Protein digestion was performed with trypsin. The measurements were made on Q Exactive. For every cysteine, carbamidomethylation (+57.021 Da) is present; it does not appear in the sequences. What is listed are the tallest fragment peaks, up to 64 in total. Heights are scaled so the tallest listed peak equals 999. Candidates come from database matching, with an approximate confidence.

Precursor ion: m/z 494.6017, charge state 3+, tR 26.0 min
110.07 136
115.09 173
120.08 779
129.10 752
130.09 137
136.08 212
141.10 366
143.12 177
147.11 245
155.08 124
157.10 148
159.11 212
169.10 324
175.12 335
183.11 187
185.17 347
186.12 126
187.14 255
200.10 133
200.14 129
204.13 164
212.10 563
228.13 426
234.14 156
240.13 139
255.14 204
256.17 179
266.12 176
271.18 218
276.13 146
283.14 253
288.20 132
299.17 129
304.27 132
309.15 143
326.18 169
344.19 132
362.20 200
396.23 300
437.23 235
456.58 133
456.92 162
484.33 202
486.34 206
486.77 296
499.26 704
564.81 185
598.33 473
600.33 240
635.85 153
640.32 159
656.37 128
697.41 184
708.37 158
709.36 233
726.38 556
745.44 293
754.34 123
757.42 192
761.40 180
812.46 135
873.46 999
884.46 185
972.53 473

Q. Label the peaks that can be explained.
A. 110.07 = H immonium, 120.08 = F immonium, 129.10 = y1-H2O, 130.09 = y1-NH3, 141.10 = int. PA-CO, 147.11 = y1, 155.08 = int. GP, 157.10 = int. GV, 169.10 = int. PA, 200.10 = int. AAG, 200.14 = int. QV-CO, 212.10 = b3, 228.13 = int. QV, 234.14 = y2, 240.13 = int. PAA, 255.14 = a4, 256.17 = int. GVV, 266.12 = int. HQ, 276.13 = int. FQ, 283.14 = b4, 299.17 = int. AAGV, 344.19 = y3-H2O, 362.20 = y3, 396.23 = int. PAAGV, 437.23 = y7++, 456.58 = y13+++, 456.92 = y13+++ isotope, 486.77 = y8++, 499.26 = y4, 564.81 = y10++, 598.33 = y5, 600.33 = y11++, 635.85 = y12++, 708.37 = y6-H2O, 709.36 = y6-NH3, 726.38 = y6, 873.46 = y7, 884.46 = b10, 972.53 = y8

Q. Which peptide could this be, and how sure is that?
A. GGPAAGVVFQVHQSK (0.99)